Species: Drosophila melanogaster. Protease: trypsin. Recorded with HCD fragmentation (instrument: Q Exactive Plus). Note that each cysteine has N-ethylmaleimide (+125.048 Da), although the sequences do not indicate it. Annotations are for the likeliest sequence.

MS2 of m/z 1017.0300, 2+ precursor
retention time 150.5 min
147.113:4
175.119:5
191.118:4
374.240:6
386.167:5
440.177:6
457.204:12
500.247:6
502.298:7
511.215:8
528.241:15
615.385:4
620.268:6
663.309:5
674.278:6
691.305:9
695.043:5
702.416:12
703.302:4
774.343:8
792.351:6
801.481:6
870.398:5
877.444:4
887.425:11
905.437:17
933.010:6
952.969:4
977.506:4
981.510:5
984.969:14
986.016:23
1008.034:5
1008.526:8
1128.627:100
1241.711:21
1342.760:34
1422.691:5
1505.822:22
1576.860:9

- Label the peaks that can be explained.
  147.11 -> y1 | 374.24 -> y3 | 386.17 -> int. PSSN | 440.18 -> b5-17 | 457.20 -> b5 | 500.25 -> a6 | 502.30 -> y4 | 511.22 -> b6-17 | 528.24 -> b6 | 615.39 -> y5 | 620.27 -> int. PSSNAY | 663.31 -> a7 | 674.28 -> b7-17 | 691.31 -> b7 | 702.42 -> y6 | 774.34 -> b8-18 | 792.35 -> b8 | 801.48 -> y7 | 877.44 -> a9 | 887.43 -> b9-18 | 905.44 -> b9 | 981.51 -> y18^2 | 1008.03 -> precursor-18^2 | 1008.53 -> precursor-17^2 | 1128.63 -> y10 | 1241.71 -> y11 | 1342.76 -> y12 | 1505.82 -> y13 | 1576.86 -> y14

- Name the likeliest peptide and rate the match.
  APSSNAYTLPTEVSLQQVK (confidence 0.99)

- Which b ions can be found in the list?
  b5, b6, b7, b8 and b9.

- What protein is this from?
  Peptide-N(4)-(N-acetyl-beta-glucosaminyl)asparagine amidase (Pngl, Q7KRR5), residues 87 to 105.

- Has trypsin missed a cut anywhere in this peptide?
  No site was missed.

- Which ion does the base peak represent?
  m/z 1128.627 represents y10, namely the last 10 residues (PTEVSLQQVK), charge 1+.